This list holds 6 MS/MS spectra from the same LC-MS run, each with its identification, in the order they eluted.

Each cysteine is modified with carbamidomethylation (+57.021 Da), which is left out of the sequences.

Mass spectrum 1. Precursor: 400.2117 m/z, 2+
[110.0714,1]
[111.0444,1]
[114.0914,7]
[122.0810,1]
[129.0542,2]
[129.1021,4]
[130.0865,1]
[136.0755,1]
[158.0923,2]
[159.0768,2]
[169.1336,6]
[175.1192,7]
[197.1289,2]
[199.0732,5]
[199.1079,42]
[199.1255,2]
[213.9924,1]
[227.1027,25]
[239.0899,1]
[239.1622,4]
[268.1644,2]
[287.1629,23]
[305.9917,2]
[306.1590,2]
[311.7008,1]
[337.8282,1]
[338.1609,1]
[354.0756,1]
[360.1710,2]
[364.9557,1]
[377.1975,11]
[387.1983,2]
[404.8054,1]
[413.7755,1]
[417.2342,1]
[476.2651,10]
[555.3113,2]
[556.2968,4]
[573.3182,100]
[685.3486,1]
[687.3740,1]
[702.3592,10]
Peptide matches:
- PEPVAMR - firm
Chemical formula: C34H58N10O10S | Explained intensity: 82%
Ions assigned: 158.09 is y1-NH3+ | 169.13 is internal-PV-CO | 175.12 is y1+ | 197.13 is internal-PV | 199.11 is a2+ | 227.10 is b2+ | 268.16 is internal-PVA | 287.16 is y5++ | 306.16 is y2+ | 360.17 is y3-NH3+ | 377.20 is y3+ | 476.27 is y4+ | 556.30 is y5-NH3+ | 573.32 is y5+ | 702.36 is y6+

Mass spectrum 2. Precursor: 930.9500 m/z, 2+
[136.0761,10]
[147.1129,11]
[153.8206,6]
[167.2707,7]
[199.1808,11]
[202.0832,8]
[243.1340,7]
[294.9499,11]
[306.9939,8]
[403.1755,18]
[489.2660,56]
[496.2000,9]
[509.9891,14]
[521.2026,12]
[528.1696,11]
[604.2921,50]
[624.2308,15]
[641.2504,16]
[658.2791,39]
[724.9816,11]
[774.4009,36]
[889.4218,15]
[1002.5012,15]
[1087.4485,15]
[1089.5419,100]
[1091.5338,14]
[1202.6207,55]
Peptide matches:
- NSDNNLLSLDGLDNEVK via the M+1 peak - good
Chemical formula: C76H126N22O32 | Explained intensity: 71%
Ions assigned: 147.11 is y1+ | 202.08 is b2+ | 489.27 is y4+ | 528.17 is b5-NH3+ | 604.29 is y5+ | 641.25 is b6-NH3+ | 658.28 is b6+ | 774.40 is y7+ | 889.42 is y8+ | 1002.50 is y9+ | 1089.54 is y10+ | 1202.62 is y11+

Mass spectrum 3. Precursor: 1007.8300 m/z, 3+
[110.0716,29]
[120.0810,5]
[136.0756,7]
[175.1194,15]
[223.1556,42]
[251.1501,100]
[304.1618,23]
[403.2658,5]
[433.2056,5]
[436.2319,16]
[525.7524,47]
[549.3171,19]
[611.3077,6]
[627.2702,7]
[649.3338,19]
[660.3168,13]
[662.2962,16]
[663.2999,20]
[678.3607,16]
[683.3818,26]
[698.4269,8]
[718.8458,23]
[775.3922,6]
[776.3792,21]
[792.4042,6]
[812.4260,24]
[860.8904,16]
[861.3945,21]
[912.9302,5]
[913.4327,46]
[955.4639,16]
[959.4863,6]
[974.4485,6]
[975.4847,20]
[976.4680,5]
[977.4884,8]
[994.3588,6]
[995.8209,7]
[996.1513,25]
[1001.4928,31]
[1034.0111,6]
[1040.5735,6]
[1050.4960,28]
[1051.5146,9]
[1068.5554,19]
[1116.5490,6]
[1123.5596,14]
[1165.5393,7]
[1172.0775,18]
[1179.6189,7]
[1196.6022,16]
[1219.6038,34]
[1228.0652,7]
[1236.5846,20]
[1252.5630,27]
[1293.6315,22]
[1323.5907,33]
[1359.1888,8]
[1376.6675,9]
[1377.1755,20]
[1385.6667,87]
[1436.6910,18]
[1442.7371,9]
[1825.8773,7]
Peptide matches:
- HLGQIENYLQTSSLLASDHHLTEEER via the M+1 peak - good
Chemical formula: C129H202N38O46 | Explained intensity: 74%
Ions assigned: 110.07 is immonium H | 136.08 is immonium Y | 175.12 is y1+ | 223.16 is a2+ | 251.15 is b2+ | 304.16 is y2+ | 433.21 is y3+ | 436.23 is b4+ | 525.75 is y8++ | 549.32 is b5+ | 649.33 is b11++ | 662.30 is y11++ | 663.30 is y5+ | 678.36 is b6+ | 718.85 is y12++ | 775.39 is y13++ | 776.38 is y6+ | 792.40 is b7+ | 912.93 is y16++ | 913.43 is y7+ | 955.46 is b8+ | 977.49 is b18-NH3++ | 1001.49 is parent-H2O+++ | 1050.50 is y8+ | 1051.51 is b9-NH3+ | 1068.56 is b9+ | 1165.54 is y9+ | 1172.08 is y20++ | 1179.62 is b21++ | 1196.60 is b10+ | 1228.07 is y21-NH3++ | 1236.58 is y21++ | 1252.56 is y10+ | 1323.59 is y11+ | 1359.19 is b24++ | 1376.67 is y24-H2O++ | 1377.18 is y24-NH3++ | 1385.67 is y24++ | 1436.69 is y12+

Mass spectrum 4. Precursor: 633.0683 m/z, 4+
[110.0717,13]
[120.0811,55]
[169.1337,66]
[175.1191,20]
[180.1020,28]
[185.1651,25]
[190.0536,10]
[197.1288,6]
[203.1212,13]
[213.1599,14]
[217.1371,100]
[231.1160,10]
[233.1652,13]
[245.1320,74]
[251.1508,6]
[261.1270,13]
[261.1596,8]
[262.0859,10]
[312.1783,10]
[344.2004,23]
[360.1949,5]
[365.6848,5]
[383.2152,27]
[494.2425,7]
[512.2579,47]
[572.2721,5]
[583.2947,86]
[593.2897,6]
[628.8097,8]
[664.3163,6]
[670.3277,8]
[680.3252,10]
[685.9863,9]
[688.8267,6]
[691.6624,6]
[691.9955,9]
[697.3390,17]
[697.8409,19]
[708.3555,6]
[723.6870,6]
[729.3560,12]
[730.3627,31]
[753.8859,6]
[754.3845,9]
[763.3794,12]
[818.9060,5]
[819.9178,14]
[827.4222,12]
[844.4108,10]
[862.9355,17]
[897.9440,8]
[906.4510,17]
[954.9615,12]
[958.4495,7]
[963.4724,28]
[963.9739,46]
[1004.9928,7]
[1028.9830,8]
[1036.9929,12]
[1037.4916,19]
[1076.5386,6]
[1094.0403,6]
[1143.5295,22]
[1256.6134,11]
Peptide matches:
- IMVLM[+15.9949]NSAFLHLGQNNFAEAHR - good
- IM[+15.9949]VLMNSAFLHLGQNNFAEAHR - speculative
Chemical formula: C111H173N33O31S2 | Explained intensity: 82%
Ions assigned (top candidate): 110.07 is immonium H | 120.08 is immonium F | 175.12 is y1+ | 185.17 is internal-VL-CO | 203.12 is internal-MV-CO | 213.16 is internal-VL | 217.14 is a2+ | 231.12 is internal-MV | 233.17 is internal-FL-CO | 245.13 is b2+ | 251.15 is internal-LH | 261.13 is internal-LM[+15.9949] | 261.16 is internal-FL | 262.09 is internal-M[+15.9949]N | 312.18 is y2+ | 344.20 is b3+ | 360.19 is internal-VLM[+15.9949] | 365.68 is y6++ | 383.22 is y3+ | 494.24 is y4-H2O+ | 512.26 is y4+ | 572.27 is y10++ | 583.29 is y5+ | 628.81 is y11++ | 688.83 is y12-NH3++ | 691.66 is y18+++ | 692.00 is y18+++ M+1 | 697.34 is y12++ | 697.84 is y12++ M+1 | 729.36 is y19+++ | 730.36 is y6+ | 753.89 is y13++ | 754.38 is y13++ M+1 | 818.91 is y14-NH3++ | 827.42 is y14++ | 844.41 is y7+ | 862.94 is y15++ | 897.94 is y16-NH3++ | 906.45 is y16++ | 954.96 is y17-NH3++ | 958.45 is y8+ | 963.47 is y17++ | 963.97 is y17++ M+1 | 1004.99 is y18-CH4SO++ | 1036.99 is y18++ | 1037.49 is y18++ M+1 | 1143.53 is y10+ | 1256.61 is y11+

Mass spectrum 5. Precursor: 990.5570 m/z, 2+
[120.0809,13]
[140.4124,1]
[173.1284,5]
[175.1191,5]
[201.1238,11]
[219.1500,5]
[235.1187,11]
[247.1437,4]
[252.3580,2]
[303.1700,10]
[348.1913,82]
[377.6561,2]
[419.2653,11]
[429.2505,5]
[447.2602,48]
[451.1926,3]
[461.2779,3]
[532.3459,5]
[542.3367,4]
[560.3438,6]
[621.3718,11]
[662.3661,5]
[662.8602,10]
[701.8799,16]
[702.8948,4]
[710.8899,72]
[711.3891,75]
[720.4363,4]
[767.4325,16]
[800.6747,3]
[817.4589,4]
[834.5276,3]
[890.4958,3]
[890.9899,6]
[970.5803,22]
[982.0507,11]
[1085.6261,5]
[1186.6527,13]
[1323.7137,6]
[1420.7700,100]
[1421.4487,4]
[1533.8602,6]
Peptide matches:
- SLFVLPHTDHLVGYIIR - firm
Chemical formula: C94H146N24O23 | Explained intensity: 93%
Ions assigned: 120.08 is immonium F | 173.13 is a2+ | 175.12 is y1+ | 201.12 is b2+ | 219.15 is internal-FV-CO | 235.12 is internal-PH | 247.14 is internal-FV | 348.19 is b3+ | 419.27 is a4+ | 429.25 is b4-H2O+ | 447.26 is b4+ | 451.19 is internal-PHTD | 532.35 is a5+ | 542.34 is b5-H2O+ | 560.34 is b5+ | 621.37 is y5+ | 662.37 is y11++ | 701.88 is y12-H2O++ | 710.89 is y12++ | 711.39 is y12++ M+1 | 720.44 is y6+ | 767.43 is y13++ | 890.50 is y15++ | 890.99 is y15++ M+1 | 970.58 is y8+ | 982.05 is parent-NH3++ | 1085.63 is y9+ | 1186.65 is y10+ | 1323.71 is y11+ | 1420.77 is y12+ | 1533.86 is y13+

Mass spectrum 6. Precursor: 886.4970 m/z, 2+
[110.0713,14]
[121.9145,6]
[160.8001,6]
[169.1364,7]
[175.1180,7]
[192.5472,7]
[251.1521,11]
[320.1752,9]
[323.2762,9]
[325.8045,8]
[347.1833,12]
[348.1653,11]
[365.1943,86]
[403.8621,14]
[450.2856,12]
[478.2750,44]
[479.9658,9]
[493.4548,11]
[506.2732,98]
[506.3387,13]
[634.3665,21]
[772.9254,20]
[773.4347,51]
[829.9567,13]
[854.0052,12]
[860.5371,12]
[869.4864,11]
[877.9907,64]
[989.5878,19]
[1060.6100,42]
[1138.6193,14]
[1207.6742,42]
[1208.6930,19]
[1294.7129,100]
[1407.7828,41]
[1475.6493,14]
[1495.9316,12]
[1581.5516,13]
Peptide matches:
- LNHLSFAELLKPFSR - firm
Chemical formula: C83H130N22O21 | Explained intensity: 72%
Ions assigned: 110.07 is immonium H | 175.12 is y1+ | 347.18 is b3-H2O+ | 348.17 is b3-NH3+ | 365.19 is b3+ | 478.28 is b4+ | 506.27 is y4+ | 634.37 is y5+ | 772.93 is y13++ | 829.96 is y14++ | 860.54 is y7+ | 877.99 is parent-NH3++ | 989.59 is y8+ | 1060.61 is y9+ | 1138.62 is b10+ | 1207.67 is y10+ | 1294.71 is y11+ | 1407.78 is y12+

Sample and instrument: Organism of origin: Homo sapiens. Peptides were generated by digestion with trypsin. Fragmentation mode: HCD.